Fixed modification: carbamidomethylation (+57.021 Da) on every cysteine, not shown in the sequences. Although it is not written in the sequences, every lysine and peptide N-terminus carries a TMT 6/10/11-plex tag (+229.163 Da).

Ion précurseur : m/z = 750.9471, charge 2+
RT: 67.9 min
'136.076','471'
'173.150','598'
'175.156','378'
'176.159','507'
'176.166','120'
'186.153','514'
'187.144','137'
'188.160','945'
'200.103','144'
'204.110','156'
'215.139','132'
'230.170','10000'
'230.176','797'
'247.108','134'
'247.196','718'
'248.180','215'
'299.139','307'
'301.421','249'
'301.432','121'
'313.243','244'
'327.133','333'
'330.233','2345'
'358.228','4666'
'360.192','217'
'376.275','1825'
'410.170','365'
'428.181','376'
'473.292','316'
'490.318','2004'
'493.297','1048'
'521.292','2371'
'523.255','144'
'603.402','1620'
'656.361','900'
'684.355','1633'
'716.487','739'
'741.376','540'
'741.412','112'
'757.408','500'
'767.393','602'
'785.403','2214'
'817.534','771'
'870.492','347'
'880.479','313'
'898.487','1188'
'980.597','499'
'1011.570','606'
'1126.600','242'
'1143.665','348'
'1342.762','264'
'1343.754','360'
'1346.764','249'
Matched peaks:
376.275  y1
490.318  y2
603.402  y3
716.487  y4
817.534  y5
980.597  y6
1143.665  y7
358.228  b1
521.292  b2
684.355  b3
785.403  b4
898.487  b5
1011.570  b6
473.292  y2-NH3
767.393  b4-H2O
880.479  b5-H2O
330.233  a1
493.297  a2
656.361  a3
757.408  a4
870.492  a5
187.144  internal-TL-CO
215.139  internal-TL
299.139  internal-YY-CO
327.133  internal-YY
410.170  internal-YYT-H2O
428.181  internal-YYT
136.076  imm. Y
230.170  whole tag
Sequence: QYYTLLNK, probability 0.99
Mass error: +2.9 ppm
Backbone bonds with an ion: 7 of 7
Protein: Ras GTPase-activating protein-binding protein 2 (G3bp2, P97379)
Protein positions: 18-25
Species: Mus musculus
Neutral mass: 1499.880 Da

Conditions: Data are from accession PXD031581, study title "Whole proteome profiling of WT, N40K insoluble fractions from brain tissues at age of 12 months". The sample was taken from Mus musculus. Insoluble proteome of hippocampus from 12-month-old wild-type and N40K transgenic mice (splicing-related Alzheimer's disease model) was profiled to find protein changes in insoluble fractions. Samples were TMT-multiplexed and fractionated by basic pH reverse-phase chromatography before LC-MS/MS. Conditions of this sample: run type: fraction series; material: hippocampus; time: 12 months of age; extract: RIPA-insoluble fraction (8 M urea, 2% SDS); tmt mix: wild type and N40K transgenic; fraction: 28. For digestion, trypsin was used. Fragmentation: HCD; instrument: Q Exactive HF.